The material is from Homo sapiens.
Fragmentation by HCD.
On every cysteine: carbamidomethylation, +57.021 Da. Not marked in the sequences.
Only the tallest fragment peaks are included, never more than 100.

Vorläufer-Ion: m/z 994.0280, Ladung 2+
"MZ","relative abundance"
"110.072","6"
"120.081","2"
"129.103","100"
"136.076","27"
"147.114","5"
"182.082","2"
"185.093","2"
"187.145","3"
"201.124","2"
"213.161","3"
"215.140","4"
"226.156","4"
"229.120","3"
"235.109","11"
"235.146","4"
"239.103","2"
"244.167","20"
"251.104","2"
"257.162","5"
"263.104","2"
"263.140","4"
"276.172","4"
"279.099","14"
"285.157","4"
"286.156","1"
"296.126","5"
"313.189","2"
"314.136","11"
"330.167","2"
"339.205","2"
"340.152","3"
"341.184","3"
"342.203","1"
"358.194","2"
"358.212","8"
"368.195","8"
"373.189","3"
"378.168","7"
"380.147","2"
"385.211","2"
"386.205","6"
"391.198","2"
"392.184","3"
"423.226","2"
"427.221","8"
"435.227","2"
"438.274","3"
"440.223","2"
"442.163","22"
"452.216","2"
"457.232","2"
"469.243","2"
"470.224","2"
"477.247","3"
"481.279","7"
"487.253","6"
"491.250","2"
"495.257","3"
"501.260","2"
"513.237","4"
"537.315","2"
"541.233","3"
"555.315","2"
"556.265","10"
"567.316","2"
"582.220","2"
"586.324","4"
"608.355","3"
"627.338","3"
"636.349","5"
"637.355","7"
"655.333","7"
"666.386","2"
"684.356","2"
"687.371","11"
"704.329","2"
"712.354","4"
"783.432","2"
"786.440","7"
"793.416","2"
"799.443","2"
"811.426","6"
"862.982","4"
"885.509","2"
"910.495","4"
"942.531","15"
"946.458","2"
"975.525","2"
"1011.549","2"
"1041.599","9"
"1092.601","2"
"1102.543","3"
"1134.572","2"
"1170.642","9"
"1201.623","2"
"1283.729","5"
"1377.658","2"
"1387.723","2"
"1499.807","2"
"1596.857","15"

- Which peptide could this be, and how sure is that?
  DFKPSEIEVGVVTVENPK
Posterior probability: 99%

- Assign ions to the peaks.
  Imm-F	120.081
y_1-H2O	129.103
y_1	147.114
y_2-H2O	226.156
a_2	235.109
y_2	244.167
b_2	263.104
int. PSE-H2O	296.126
int. KPS	313.189
int. PSE	314.136
int. SEI	330.167
y_3-NH3	341.184
int. IEV	342.203
y_3	358.212
b_3-H2O	373.189
int. EVGV	385.211
b_3	391.198
int. PSEI	427.221
y_4-H2O	469.243
y_4-NH3	470.224
y_4	487.253
int. PSEIE	556.265
y_5	586.324
int. PSEIEV	655.333
y_6	687.371
b_6	704.329
y_7	786.440
y_16++	862.982
y_8	885.509
y_9	942.531
b_8	946.458
y_10	1041.599
b_10	1102.543
y_11	1170.642
b_11	1201.623
y_12	1283.729
y_14	1499.807
y_15	1596.857

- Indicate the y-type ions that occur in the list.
  y1, y2, y3, y4, y5, y6, y7, y8, y9, y10, y11, y12, y14, y15 and y16.